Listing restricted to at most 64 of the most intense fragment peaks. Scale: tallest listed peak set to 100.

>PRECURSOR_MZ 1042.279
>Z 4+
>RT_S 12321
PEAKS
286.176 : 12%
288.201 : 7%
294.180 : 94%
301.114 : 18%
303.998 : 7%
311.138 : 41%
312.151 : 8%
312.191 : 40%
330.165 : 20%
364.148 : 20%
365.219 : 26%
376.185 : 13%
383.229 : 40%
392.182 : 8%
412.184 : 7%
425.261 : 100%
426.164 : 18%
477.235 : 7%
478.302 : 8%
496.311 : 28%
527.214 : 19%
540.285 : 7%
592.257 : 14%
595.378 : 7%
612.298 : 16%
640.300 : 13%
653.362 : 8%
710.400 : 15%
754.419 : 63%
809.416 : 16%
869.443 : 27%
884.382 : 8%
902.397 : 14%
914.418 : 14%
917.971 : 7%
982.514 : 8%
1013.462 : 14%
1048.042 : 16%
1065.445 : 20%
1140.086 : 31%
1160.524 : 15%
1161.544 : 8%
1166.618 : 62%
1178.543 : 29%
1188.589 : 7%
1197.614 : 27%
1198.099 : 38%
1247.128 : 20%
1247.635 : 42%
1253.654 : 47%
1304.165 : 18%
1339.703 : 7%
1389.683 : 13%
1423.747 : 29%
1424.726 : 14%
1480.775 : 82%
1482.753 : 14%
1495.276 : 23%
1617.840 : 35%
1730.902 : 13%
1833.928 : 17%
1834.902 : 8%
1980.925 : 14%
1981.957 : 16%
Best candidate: YFTDLFDYLPLTALVDGQIFCLHGGLSPSIDTLDHIR 99%
Modified residues: none; Molecular formula: C193H289N45O56S; Theoretical neutral mass: 4165.0871 Da; Explained intensity: 79%; Backbone bonds with an ion: 24 of 36; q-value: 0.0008; Precursor neutral mass: 4165.087 Da; Order not shown by the fragments: Y1-F2, F6-D7, P10-L14, G17-F20, G25-L26, P28-S29, I36-R37
Peak identities:
- 286.176: LTA internal
- 288.201: y2
- 294.180: PLT-H2O internal
- 301.114: DGQ internal
- 311.138: b2
- 312.191: PLT internal
- 330.165: TDL internal
- 364.148: FTD internal
- 376.185: DLF internal
- 383.229: PLTA internal
- 392.182: DYL internal
- 412.184: b3
- 425.261: y3
- 426.164: FDY internal
- 477.235: FTDL internal
- 496.311: PLTAL internal
- 527.214: b4
- 540.285: y4
- 595.378: PLTALV internal
- 612.298: a5
- 640.300: b5
- 653.362: y5
- 754.419: y6
- 809.416: y15²⁺
- 869.443: y7
- 884.382: b7-H2O
- 902.397: b7
- 982.514: y8
- 1065.445: b8
- 1140.086: y21²⁺
- 1160.524: b9-H2O
- 1166.618: y10
- 1178.543: b9
- 1188.589: y22-H2O²⁺
- 1197.614: y22²⁺
- 1247.128: y23²⁺
- 1247.635: y23²⁺ M+1
- 1253.654: y11
- 1423.747: y13
- 1480.775: y14
- 1617.840: y15
- 1730.902: y16
- 1833.928: y17

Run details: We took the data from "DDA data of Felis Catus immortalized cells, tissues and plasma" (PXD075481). Sample origin: Felis catus. The sample: material: brain tissue; health: healthy. The sample was digested using trypsin. Note that the data were acquired on Q Exactive HF with HCD fragmentation.